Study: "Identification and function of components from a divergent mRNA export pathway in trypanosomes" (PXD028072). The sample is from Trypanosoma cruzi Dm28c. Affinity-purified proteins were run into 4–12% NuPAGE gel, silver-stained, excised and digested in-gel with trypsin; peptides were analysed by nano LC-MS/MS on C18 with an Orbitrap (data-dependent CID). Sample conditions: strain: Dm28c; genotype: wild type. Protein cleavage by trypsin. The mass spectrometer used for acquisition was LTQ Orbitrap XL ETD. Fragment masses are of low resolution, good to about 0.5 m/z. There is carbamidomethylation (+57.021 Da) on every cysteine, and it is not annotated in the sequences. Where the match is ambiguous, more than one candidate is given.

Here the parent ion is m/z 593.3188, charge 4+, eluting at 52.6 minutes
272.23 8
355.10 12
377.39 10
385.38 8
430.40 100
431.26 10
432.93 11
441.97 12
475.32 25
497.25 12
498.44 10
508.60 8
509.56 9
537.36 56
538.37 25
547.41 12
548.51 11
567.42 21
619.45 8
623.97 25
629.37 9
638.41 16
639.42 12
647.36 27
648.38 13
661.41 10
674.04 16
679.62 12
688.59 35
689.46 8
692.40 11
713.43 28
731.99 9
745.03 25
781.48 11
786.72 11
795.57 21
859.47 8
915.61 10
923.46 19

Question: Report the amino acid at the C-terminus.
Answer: R, that is, arginine.

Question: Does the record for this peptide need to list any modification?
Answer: The answer is no.

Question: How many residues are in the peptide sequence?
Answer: A total of 21 residues.

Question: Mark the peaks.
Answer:
* 385.38 = y7++
* 441.97 = b8++
* 497.25 = y13+++
* 567.42 = y10++
* 619.45 = b11++
* 623.97 = y11++
* 688.59 = y12++
* 745.03 = y13++
* 781.48 = b7
* 795.57 = y14++
* 915.61 = b16++

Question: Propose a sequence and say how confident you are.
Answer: LGRDEPLTLEIVQHLDAHTGR
ID confidence: 0.99

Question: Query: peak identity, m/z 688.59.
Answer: The signal at m/z 688.59 is annotated y12++: the last 12 residues (EIVQHLDAHTGR), charge 2+.

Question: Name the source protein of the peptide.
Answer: ATP synthase subunit beta (TCDM_08090, V5B8F9), residues 63 to 83.

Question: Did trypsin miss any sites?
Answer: Number missed: 1, directly after R3.

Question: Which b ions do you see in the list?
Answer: b7, b8, b11 and b16.